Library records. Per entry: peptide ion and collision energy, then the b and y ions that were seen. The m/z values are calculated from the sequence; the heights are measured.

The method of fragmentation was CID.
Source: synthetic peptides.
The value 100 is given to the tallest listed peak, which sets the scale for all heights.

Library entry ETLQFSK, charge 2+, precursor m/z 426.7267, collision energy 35
147.113; 15 y1 / 234.145; 29 y2 / 311.682; 7 y5++ / 381.213; 100 y3 / 509.272; 27 y4 /
622.356; 7 y5 / 706.341; 7 b6

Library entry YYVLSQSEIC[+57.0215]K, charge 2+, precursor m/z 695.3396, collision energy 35
307.143; 14 y2 / 327.134; 49 b2 / 420.228; 10 y3 / 426.202; 45 b3 / 532.276; 10 y9++ /
539.286; 16 b4 / 549.270; 15 y4 / 613.808; 3 y10++ / 626.318; 7 b5 / 636.302; 27 y5 /
754.377; 9 b6 / 764.361; 22 y6 / 841.409; 8 b7 / 851.393; 100 y7 / 964.477; 82 y8 /
970.452; 7 b8 / 1063.545; 67 y9 / 1083.536; 12 b9 / 1226.609; 3 y10 / 1243.566; 10 b10

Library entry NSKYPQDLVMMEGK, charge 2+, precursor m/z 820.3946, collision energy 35
330.177; 6 b3 / 333.177; 3 y3 / 464.217; 6 y4 / 493.241; 29 b4 / 525.752; 2 y9++ /
574.278; 3 y10++ / 588.790; 1 b10++ / 590.293; 5 b5 / 595.258; 8 y5 / 654.310; 2 b11++ /
655.810; 6 y11++ / 694.326; 7 y6 / 718.352; 3 b6 / 719.857; 27 y12++ / 747.342; 7 b13++ /
763.373; 11 y13++ / 807.410; 13 y7 / 833.379; 5 b7 / 922.437; 4 y8 / 946.463; 4 b8 /
1045.531; 5 b9 / 1050.496; 2 y9 / 1147.549; 100 y10 / 1176.572; 3 b10 / 1307.612; 2 b11 /
1310.612; 27 y11 / 1436.655; 6 b12 / 1493.676; 2 b13

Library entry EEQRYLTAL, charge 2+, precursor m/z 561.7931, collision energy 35
203.139; 22 y2 / 259.092; 2 b2 / 304.187; 27 y3 / 368.721; 3 y6++ / 387.151; 2 b3 /
410.203; 2 b6++ / 417.271; 9 y4 / 432.751; 4 y7++ / 460.727; 12 b7++ / 496.246; 100 b8++ /
497.272; 22 y8++ / 543.252; 93 b4 / 580.334; 3 y5 / 706.315; 4 b5 / 736.435; 5 y6 /
819.400; 45 b6 / 864.494; 18 y7 / 920.447; 32 b7 / 991.484; 16 b8

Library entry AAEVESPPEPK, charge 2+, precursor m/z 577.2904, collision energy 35
244.166; 45 y2 / 272.124; 23 b3 / 371.193; 29 b4 / 373.208; 2 y3 / 392.198; 2 y7++ /
441.732; 1 y8++ / 470.261; 8 y4 / 500.235; 51 b5 / 506.253; 29 y9++ / 541.772; 7 y10++ /
567.314; 100 y5 / 587.267; 20 b6 / 654.346; 88 y6 / 684.320; 3 b7 / 781.373; 3 b8 /
783.388; 86 y7 / 882.457; 41 y8 / 910.415; 81 b9 / 1007.468; 3 b10 / 1011.499; 6 y9

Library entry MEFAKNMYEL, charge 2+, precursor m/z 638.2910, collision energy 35
261.145; 31 y2 / 399.197; 2 y6++ / 408.159; 13 b3 / 424.208; 9 y3 / 434.715; 2 y7++ /
479.196; 11 b4 / 508.222; 12 b8++ / 555.248; 7 y4 / 572.771; 49 y9++ / 607.291; 37 b5 /
669.291; 6 y5 / 721.334; 4 b6 / 797.386; 13 y6 / 852.374; 23 b7 / 868.423; 18 y7 /
1015.492; 100 y8 / 1144.534; 21 y9

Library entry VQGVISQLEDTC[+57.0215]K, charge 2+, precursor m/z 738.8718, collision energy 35
228.134; 10 b2 / 285.156; 15 b3 / 307.143; 2 y2 / 384.224; 19 b4 / 408.191; 11 y3 /
497.308; 14 b5 / 523.218; 24 y4 / 584.340; 3 b6 / 596.798; 1 y10++ / 625.308; 4 y11++ /
652.261; 21 y5 / 689.338; 13 y12++ / 712.399; 12 b7 / 765.345; 23 y6 / 825.483; 12 b8 /
893.403; 15 y7 / 954.525; 16 b9 / 980.435; 100 y8 / 1069.552; 13 b10 / 1093.519; 99 y9 /
1170.600; 4 b11 / 1192.588; 8 y10 / 1249.609; 78 y11 / 1330.631; 4 b12